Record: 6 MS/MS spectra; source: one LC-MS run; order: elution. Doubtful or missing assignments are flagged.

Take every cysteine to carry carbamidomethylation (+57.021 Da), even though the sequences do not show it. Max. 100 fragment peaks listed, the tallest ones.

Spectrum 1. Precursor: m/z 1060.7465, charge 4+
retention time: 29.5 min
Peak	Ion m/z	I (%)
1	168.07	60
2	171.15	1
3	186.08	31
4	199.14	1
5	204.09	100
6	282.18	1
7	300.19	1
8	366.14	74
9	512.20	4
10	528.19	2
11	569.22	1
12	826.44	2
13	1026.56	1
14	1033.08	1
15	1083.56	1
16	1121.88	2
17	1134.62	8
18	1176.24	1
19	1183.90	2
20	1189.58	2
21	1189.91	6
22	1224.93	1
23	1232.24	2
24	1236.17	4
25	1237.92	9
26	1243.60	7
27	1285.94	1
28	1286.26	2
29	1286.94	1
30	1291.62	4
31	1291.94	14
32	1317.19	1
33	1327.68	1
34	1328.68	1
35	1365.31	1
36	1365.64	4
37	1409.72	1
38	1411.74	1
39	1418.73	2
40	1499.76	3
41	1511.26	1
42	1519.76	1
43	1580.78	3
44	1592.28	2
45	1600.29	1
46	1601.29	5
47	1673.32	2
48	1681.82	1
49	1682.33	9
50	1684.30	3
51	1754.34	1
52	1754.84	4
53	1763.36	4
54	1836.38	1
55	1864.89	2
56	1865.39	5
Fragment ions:
168.07 oxonium HexNAc-2H2O
171.15 a(2)
186.08 oxonium HexNAc-H2O
199.14 b(2)
204.09 oxonium HexNAc
282.18 b(3)-18
300.19 b(3)
366.14 oxonium HexHexNAc
512.20 oxonium HexHexNAcFuc
528.19 oxonium Hex2HexNAc
826.44 y(7)
1026.56 y(9)
1033.08 Y0^2
1134.62 Y1^2
1236.17 Y2^2
1317.19 Y3^2
1411.74 y(13)
Potential peptides:
  VVTVAALGTN[Glycan:HexNAc6Hex5Fuc1]ISIHKDEIGK	probable, 90%
Elemental formula: C175H295N31O88
Precursor neutral mass: 4238.957 Da

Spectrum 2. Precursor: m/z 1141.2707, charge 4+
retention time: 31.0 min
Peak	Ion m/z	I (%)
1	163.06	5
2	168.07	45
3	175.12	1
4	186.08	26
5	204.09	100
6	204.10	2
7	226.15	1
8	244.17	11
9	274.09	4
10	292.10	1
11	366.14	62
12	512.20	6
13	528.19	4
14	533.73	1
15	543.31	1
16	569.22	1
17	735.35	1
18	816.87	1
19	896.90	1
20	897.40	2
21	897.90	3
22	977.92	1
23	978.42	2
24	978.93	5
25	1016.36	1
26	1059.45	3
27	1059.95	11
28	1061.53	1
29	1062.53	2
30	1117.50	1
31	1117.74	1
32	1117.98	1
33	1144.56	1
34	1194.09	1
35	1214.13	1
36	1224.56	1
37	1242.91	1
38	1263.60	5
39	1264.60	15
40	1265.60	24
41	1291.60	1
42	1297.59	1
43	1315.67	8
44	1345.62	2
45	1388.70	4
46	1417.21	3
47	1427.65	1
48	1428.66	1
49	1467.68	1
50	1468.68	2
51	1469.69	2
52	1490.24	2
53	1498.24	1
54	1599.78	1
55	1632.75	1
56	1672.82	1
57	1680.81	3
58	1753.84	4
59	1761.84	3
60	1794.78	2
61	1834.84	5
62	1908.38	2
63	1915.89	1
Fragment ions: nothing assigned
Potential peptides: unknown
Precursor neutral mass: 4561.054 Da

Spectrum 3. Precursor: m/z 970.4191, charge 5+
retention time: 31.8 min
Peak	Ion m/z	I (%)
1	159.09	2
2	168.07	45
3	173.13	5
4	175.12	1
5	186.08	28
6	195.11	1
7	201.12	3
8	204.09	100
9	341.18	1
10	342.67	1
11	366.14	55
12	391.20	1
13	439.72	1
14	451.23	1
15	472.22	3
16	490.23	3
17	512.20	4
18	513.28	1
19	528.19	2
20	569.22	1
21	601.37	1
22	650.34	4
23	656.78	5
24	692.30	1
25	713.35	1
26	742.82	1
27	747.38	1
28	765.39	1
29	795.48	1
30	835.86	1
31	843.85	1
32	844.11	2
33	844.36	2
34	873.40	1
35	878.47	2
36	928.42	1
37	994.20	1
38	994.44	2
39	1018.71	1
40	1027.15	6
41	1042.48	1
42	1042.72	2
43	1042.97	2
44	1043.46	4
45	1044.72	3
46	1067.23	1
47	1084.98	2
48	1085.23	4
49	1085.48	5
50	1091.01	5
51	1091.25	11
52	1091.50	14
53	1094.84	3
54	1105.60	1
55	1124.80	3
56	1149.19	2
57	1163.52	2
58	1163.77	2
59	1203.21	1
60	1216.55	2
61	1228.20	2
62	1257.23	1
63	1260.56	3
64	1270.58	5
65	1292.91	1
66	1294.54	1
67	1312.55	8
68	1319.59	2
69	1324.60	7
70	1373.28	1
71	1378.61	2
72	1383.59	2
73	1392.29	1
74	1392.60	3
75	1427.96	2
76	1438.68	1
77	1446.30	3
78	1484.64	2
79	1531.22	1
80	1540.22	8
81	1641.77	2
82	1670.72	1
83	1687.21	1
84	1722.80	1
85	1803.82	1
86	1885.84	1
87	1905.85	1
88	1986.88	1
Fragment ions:
159.09 imm(W)
168.07 oxonium HexNAc-2H2O
173.13 int SL-28
186.08 oxonium HexNAc-H2O
201.12 int SL
204.09 oxonium HexNAc
366.14 oxonium HexHexNAc
451.23 b(4)
512.20 oxonium HexHexNAcFuc
513.28 y(5)
528.19 oxonium Hex2HexNAc
650.34 y(6)
656.78 y(12)^2
692.30 y(13)^2
742.82 y(14)^2
765.39 b(8)
835.86 y(15)^2
878.47 b(9)
928.42 y(8)
1027.15 Y1^3
1043.46 y(9)
1094.84 Y2^3
1105.60 b(11)
1294.54 y(12)-18
1312.55 y(12)
1383.59 y(13)
1438.68 Y0^2
1484.64 y(14)
1540.22 Y1^2
1641.77 Y2^2
1670.72 y(15)
1722.80 Y3^2
1803.82 Y4^2
Potential peptides:
  AEIHGGSLIN[Glycan:HexNAc5Hex5Fuc1]LTWTAPGDDYDHGTAHK	probable, 90%
Elemental formula: C202H311N41O96
Precursor neutral mass: 4847.059 Da

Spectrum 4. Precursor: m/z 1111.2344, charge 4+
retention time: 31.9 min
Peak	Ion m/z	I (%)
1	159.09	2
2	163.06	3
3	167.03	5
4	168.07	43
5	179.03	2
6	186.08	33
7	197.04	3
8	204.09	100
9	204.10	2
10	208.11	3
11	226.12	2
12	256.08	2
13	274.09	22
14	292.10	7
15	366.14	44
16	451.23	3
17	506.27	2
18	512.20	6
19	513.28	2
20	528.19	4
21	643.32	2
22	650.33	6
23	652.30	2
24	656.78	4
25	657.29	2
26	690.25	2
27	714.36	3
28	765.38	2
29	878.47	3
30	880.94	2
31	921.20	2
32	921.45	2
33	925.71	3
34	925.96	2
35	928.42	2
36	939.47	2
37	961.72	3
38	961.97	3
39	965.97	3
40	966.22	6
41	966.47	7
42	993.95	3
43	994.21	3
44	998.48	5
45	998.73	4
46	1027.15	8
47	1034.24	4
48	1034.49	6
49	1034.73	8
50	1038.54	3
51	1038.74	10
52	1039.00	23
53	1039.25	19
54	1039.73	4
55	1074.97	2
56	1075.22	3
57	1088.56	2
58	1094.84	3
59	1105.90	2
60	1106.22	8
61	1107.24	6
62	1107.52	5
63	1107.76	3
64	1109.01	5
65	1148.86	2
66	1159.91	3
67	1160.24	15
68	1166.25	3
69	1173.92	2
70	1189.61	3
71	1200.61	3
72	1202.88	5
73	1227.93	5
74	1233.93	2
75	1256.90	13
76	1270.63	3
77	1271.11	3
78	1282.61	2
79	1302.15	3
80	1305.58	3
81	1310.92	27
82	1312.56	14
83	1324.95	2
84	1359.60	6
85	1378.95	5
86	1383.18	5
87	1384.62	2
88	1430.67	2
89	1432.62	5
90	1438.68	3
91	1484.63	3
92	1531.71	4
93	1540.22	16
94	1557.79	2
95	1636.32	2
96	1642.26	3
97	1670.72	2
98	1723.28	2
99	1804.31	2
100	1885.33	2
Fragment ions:
159.09 imm(W)
168.07 oxonium HexNAc-2H2O
186.08 oxonium HexNAc-H2O
204.09 oxonium HexNAc
226.12 b(4)^2
366.14 oxonium HexHexNAc
451.23 b(4)
512.20 oxonium HexHexNAcFuc
513.28 y(5)
528.19 oxonium Hex2HexNAc
650.33 y(6)
652.30 b(7)
656.78 y(12)^2
765.38 b(8)
878.47 b(9)
928.42 y(8)
965.97 b(19)-18^2
1027.15 Y1^3
1094.84 Y2^3
1148.86 Y3^3
1202.88 Y4^3
1256.90 Y5^3
1312.56 y(12)
1438.68 Y0^2
1484.63 y(14)
1540.22 Y1^2
1670.72 y(15)
Potential peptides:
  AEIHGGSLINLTWTAPGDDYDHGTAHK plus an N-glycan near 1566 Da; its composition is open	probable, 90%
Precursor neutral mass: 4440.908 Da

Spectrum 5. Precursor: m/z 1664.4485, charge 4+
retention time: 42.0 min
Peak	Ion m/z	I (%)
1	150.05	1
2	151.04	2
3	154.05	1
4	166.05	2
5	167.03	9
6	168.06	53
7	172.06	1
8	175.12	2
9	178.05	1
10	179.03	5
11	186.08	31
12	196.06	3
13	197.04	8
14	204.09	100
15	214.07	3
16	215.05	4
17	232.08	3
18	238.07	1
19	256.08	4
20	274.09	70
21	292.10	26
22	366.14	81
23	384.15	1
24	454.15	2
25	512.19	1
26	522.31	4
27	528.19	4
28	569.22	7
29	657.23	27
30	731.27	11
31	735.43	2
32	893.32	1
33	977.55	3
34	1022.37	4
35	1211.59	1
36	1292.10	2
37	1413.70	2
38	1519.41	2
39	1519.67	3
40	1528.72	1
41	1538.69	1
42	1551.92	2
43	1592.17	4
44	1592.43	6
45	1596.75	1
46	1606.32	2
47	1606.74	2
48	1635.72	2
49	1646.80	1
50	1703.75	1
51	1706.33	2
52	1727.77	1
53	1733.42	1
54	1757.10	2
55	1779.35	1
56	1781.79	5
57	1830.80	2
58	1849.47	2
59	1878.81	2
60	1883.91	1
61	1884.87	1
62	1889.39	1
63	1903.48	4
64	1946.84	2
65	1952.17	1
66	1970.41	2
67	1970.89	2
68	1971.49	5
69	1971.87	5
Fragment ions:
168.06 oxonium HexNAc-2H2O
175.12 y(1)
186.08 oxonium HexNAc-H2O
204.09 oxonium HexNAc
274.09 oxonium NeuAc-H2O
292.10 oxonium NeuAc
366.14 oxonium HexHexNAc
512.19 oxonium HexHexNAcFuc
522.31 y(4)
528.19 oxonium Hex2HexNAc
657.23 oxonium HexHexNAcNeuAc
735.43 y(6)
977.55 y(8)
1211.59 y(21)^2
1413.70 y(12)
1528.72 y(13)
1706.33 Y1^2
1779.35 Y1+Fuc^2
1883.91 y(16)
Potential peptides:
  INGTQICPNDLVAFHDFSSDLENVPHLR with an N-glycan of about 3446 Da, composition not settled	probable, 90%
Precursor neutral mass: 6653.765 Da

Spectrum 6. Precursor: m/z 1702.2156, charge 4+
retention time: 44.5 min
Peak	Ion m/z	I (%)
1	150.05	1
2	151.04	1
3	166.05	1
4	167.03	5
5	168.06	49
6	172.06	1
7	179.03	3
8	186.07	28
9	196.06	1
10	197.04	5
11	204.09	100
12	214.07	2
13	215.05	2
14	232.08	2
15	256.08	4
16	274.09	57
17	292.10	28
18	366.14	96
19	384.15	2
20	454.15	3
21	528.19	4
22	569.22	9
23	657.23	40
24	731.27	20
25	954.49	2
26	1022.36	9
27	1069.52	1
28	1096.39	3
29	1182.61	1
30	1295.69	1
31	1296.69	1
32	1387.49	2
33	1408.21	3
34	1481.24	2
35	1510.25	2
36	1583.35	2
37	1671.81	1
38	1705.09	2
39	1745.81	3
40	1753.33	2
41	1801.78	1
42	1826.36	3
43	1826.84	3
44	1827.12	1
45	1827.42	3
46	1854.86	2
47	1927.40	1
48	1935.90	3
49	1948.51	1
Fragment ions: nothing assigned
Potential peptides: not identified
Precursor neutral mass: 6804.833 Da

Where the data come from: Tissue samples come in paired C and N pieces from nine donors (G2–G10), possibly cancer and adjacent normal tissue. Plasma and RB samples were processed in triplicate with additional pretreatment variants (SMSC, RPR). The proteins were cleaved with trypsin. MS/MS fragmentation: HCD.